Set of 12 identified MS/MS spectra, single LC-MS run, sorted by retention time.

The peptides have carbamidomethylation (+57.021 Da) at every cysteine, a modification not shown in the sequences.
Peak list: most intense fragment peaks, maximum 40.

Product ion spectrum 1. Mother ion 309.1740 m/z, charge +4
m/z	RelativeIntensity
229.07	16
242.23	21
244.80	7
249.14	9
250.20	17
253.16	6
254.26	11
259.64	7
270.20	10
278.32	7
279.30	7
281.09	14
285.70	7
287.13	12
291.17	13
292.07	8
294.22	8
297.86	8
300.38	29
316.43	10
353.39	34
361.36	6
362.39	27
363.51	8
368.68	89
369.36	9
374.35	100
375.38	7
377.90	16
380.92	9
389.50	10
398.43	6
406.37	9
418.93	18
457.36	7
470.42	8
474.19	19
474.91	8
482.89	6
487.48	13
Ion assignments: y3 at 457.36 | y4(2+) at 297.86 | y5(2+) at 362.39 | y6(2+) at 418.93 | y7(2+) at 482.89 | y8(3+) at 374.35 | b2 at 270.20 | b3 at 398.43 | b6(2+) at 389.50 | y5-18(2+) at 353.39 | b2-17 at 253.16
Suggested sequence: LRQIEHFYK, very high, 98%

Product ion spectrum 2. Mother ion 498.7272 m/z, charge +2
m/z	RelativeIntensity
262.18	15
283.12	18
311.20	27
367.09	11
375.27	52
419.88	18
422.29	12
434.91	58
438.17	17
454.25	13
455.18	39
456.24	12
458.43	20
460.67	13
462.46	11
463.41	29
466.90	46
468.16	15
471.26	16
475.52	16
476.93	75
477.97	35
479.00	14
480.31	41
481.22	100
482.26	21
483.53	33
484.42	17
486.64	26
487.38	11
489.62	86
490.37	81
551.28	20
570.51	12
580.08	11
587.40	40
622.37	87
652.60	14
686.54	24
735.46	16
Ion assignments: y3 at 422.29 | y4 at 551.28 | y5 at 622.37 | y6 at 735.46 | b2 at 262.18 | b3 at 375.27 | prec-18(2+) at 489.62
Suggested sequence: M[Oxidation]NIAEQM[Oxidation]K, high, 90%

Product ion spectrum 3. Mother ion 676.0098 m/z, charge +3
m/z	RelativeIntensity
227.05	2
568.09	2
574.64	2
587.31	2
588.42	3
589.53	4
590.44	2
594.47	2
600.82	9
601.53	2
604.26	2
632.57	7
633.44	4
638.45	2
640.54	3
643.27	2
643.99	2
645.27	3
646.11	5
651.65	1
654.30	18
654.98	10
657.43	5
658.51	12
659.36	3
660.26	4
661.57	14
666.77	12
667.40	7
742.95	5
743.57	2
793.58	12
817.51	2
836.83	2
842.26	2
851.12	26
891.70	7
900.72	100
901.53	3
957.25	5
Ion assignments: y14(2+) at 661.57 | y15(2+) at 742.95 | y16(2+) at 793.58 | y17(2+) at 851.12 | y18(2+) at 900.72 | y18(3+) at 600.82 | y19(2+) at 957.25 | y19(3+) at 638.45 | b2 at 227.05
Suggested sequence: IIVDTYGGYARHGGGAFSGK, high, 90%

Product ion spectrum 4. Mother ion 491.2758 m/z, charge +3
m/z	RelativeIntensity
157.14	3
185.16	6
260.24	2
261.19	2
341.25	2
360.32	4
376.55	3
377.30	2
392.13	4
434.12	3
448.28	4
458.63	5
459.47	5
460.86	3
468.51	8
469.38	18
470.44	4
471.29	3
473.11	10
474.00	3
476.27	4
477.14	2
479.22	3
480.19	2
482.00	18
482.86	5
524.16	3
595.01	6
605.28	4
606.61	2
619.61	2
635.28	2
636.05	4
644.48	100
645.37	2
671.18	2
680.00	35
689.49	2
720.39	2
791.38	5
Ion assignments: y2 at 260.24 | y4 at 476.27 | y5 at 605.28 | y6 at 720.39 | y7 at 791.38 | y10(2+) at 595.01 | y11(2+) at 644.48 | y12(2+) at 680.00 | b2 at 185.16 | b6(2+) at 341.25 | a2 at 157.14
Suggested sequence: LAVRLQADEDTLK, very high, 99%

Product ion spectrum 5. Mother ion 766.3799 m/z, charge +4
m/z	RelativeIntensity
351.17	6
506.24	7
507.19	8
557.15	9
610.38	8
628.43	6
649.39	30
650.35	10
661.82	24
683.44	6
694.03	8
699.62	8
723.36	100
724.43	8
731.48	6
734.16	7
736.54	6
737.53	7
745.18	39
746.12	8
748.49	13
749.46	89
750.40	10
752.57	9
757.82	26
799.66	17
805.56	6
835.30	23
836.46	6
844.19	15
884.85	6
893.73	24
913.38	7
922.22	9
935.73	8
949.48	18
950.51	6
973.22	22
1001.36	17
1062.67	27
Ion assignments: y5 at 649.39 | y8 at 949.48 | y9 at 1062.67 | b10(2+) at 628.43 | b11(2+) at 694.03 | b13(2+) at 757.82 | b15(2+) at 844.19 | b16(2+) at 893.73 | b17(2+) at 922.22 | b19(2+) at 1001.36 | y5 M+1 at 650.35 | y8 M+1 at 950.51
Suggested sequence: QSRQHLYEVNMGATAVGTGLNADPEYIK, very high, 99%

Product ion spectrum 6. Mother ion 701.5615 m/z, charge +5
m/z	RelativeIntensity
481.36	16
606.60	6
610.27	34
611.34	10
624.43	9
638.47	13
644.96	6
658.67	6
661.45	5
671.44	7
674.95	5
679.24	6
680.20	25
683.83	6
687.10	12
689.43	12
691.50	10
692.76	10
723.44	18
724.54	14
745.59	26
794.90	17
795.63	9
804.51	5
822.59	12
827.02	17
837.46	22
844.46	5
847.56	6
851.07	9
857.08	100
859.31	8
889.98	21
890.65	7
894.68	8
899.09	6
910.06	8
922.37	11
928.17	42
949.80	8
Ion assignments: y4 at 481.36 | y5 at 610.27 | y6 at 723.44 | y7 at 837.46 | y16(2+) at 894.68 | b15(2+) at 745.59 | b17(2+) at 859.31 | b25(3+) at 857.08 | b27(3+) at 928.17 | y5 M+1 at 611.34
Suggested sequence: VTADSGIHARPATVLVQTASKYDADVNLEYNGK, high, 90%

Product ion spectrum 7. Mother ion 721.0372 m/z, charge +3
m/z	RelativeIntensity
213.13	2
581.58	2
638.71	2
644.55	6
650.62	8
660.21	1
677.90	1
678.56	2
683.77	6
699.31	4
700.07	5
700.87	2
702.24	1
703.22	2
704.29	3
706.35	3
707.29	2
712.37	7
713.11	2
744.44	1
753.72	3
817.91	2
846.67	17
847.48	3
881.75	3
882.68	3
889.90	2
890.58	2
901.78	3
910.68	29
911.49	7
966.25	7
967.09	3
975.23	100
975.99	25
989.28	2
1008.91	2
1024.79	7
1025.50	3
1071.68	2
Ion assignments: y12(2+) at 753.72 | y14(2+) at 846.67 | y16(2+) at 910.68 | y17(2+) at 975.23 | y18(2+) at 1024.79
Suggested sequence: IVEGAGETLERVYHETVMK, very high, 99%

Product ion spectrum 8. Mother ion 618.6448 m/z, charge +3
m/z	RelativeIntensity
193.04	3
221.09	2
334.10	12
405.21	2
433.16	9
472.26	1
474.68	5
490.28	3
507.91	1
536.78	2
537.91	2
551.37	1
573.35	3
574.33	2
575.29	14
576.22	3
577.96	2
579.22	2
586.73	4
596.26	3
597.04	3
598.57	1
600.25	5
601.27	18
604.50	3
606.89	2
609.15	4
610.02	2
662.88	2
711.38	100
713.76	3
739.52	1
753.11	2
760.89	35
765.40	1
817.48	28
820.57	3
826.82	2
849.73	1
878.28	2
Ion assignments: y11(2+) at 577.96 | y14(2+) at 711.38 | y14(3+) at 474.68 | y15(2+) at 760.89 | y16(2+) at 817.48 | b3 at 334.10 | b4 at 433.16 | a2 at 193.04 | a4 at 405.21
Suggested sequence: GYIVPGLGDAGDRMFGTK, high, 90%

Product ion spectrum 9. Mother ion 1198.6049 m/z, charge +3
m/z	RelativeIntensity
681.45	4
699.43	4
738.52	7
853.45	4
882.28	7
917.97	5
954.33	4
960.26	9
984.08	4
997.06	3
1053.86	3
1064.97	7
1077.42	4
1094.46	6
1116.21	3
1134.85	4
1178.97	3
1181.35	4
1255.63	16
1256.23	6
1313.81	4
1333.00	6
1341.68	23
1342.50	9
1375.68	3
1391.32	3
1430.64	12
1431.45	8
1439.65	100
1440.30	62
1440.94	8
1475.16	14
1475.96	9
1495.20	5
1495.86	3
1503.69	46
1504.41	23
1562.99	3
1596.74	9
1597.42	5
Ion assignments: y6 at 738.52 | y7 at 853.45 | y23(2+) at 1255.63 | y27(2+) at 1439.65 | y27(3+) at 960.26 | y28(2+) at 1475.16 | y29(2+) at 1503.69 | y30(2+) at 1596.74 | b7-18 at 699.43 | y27-18(2+) or y27-17(2+) at 1430.64
Suggested sequence: LTTSWGAPVGDNQNSMTAGSRGPTLIQDVHLLEK, high, 90%

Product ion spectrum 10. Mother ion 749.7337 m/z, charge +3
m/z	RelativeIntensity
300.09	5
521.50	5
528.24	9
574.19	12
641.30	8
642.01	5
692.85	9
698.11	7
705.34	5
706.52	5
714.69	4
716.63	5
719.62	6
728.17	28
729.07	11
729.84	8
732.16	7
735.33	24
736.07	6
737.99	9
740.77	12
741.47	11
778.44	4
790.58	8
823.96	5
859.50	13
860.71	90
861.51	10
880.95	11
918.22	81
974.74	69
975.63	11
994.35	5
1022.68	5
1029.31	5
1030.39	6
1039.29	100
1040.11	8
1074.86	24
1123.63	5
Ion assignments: y6 at 741.47 | y11(2+) at 641.30 | y12(2+) at 698.11 | y15(2+) at 860.71 | y15(3+) at 574.19 | y16(2+) at 918.22 | y17(2+) at 974.74 | y18(2+) at 1039.29 | y19(2+) at 1074.86 | b3 at 300.09 | b5 at 528.24
Suggested sequence: VAELDPDLIIISARQSESYK, very high, 99%

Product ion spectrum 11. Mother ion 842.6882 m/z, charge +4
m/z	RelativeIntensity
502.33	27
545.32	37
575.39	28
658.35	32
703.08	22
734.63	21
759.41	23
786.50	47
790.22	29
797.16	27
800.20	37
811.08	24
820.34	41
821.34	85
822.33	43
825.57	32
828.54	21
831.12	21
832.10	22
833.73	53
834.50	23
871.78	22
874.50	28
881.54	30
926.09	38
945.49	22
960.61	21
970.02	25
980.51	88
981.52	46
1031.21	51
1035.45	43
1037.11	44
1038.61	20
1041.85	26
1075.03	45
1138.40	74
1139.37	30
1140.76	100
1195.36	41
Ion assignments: y7 at 820.34 | y8 at 980.51 | y16(2+) at 797.16 | y22(2+) at 1140.76 | b5 at 575.39 | b17(2+) at 945.49 | b23(2+) at 1138.40 | y8 M+1 at 981.52
Suggested sequence: FVSQIGFPVIVRPAYTLGGTGGGICSNETELK, high, 90%

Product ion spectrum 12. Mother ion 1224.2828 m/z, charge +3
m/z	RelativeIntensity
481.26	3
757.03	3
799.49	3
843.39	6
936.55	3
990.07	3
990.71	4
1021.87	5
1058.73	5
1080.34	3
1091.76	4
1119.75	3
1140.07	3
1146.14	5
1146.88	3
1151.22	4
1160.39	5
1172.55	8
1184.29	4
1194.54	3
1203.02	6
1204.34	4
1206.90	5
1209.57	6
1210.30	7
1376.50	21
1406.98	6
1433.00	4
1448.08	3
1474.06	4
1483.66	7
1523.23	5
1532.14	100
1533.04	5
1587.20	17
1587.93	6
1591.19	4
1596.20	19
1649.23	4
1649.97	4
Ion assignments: y8 at 843.39 | y9 at 990.71 | y20(2+) at 1160.39 | y21(2+) at 1209.57 | y24(2+) at 1376.50 | y25(2+) at 1433.00 | y27(2+) at 1532.14 | y28(2+) at 1596.20 | b4 at 481.26 | b19(2+) at 1091.76 | y16-18(2+) at 936.55 | y28-18(2+) or y28-17(2+) at 1587.20
Suggested sequence: GYFIQPTIFADVDENARLMQEEIFGPVVAICK, high, 90%

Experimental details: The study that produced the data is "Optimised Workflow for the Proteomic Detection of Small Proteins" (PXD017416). Species sampled: Bacillus subtilis subsp. subtilis str. 168. The digesting enzyme was trypsin. Fragmentation mode: CID. MS2 resolution: low (0.5 m/z tolerance).